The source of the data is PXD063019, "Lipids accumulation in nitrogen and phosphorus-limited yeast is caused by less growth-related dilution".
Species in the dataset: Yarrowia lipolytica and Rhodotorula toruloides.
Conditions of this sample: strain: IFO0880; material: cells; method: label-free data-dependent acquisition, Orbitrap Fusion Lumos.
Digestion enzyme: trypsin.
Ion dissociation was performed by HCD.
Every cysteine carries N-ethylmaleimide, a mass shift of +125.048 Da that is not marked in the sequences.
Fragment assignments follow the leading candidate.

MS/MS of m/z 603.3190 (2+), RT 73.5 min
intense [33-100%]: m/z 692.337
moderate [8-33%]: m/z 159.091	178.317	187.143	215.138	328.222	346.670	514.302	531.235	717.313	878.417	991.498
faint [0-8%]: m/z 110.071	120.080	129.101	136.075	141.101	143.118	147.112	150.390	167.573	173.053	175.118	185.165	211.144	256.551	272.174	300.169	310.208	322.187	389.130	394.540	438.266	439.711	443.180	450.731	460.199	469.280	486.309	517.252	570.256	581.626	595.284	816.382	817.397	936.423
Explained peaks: 175.118: y1+ +R | 322.187: y2+ +F | 595.284: y5+ +GSE | 692.337: y6+ +P | 346.670: y6++ | 878.417: y7+ +W | 439.711: y7++ | 991.498: y8+ +L | 215.138: b2+ +TL | 328.222: b3+ +L | 514.302: b4+ +W | 310.208: b3-H2O+ | 187.143: a2+ | 486.309: a4+ | 272.174: LW-CO internal | 300.169: LW internal | 120.080: imm(F) | 159.091: imm(W)
Proposed peptides:
  TLLWPGSEFR [99%]
Mods: none
Theoretical neutral mass: 1204.6241 Da
Error: -0.5 ppm
Intensity explained: 74%
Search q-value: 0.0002
Species: Rhodotorula toruloides
Observed mass: 1204.623 Da
Peptide ends: one end was not made by the enzyme